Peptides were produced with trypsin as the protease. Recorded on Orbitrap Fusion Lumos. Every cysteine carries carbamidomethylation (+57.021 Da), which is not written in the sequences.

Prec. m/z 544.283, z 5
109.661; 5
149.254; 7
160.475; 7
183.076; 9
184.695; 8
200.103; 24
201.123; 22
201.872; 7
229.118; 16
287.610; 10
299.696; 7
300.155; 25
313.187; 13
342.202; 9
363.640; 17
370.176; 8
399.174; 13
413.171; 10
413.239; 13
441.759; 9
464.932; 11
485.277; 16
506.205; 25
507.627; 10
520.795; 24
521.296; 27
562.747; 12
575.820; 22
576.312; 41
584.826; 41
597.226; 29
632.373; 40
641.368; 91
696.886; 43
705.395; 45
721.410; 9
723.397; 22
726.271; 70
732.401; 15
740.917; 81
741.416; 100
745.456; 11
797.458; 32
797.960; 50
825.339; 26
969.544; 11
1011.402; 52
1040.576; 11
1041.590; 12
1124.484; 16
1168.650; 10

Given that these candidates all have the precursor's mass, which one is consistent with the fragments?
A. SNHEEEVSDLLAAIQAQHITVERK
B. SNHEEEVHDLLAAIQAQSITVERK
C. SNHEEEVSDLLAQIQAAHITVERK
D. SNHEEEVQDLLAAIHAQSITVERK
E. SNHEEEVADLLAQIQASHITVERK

E: SNHEEEVADLLAQIQASHITVERK. The number of matched b and y ions is 8 for A, 7 for B, 9 for C, 10 for D and 22 for E.

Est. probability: 99%
Peak assignments:
200.103 → internal-AQ
201.123 → internal-TV
229.118 → internal-EV
300.155 → internal-EVA
313.187 → internal-LAQ
342.202 → internal-DLL
363.640 → b6++
413.171 → b7++
413.239 → internal-ADLL
441.759 → y7++
485.277 → y8++
506.205 → b9++
520.795 → y9++
521.296 → y9++ 13C
562.747 → b10++
575.820 → y10-H2O++
576.312 → y10-NH3++
584.826 → y10++
597.226 → b5
632.373 → y5
641.368 → y11++
696.886 → y12-NH3++
705.395 → y12++
726.271 → b6
732.401 → y13-NH3++
740.917 → y13++
741.416 → y13++ 13C
745.456 → y6
797.458 → y14++
797.960 → y14++ 13C
825.339 → b7
969.544 → y8
1011.402 → b9
1040.576 → y9
1124.484 → b10
1168.650 → y10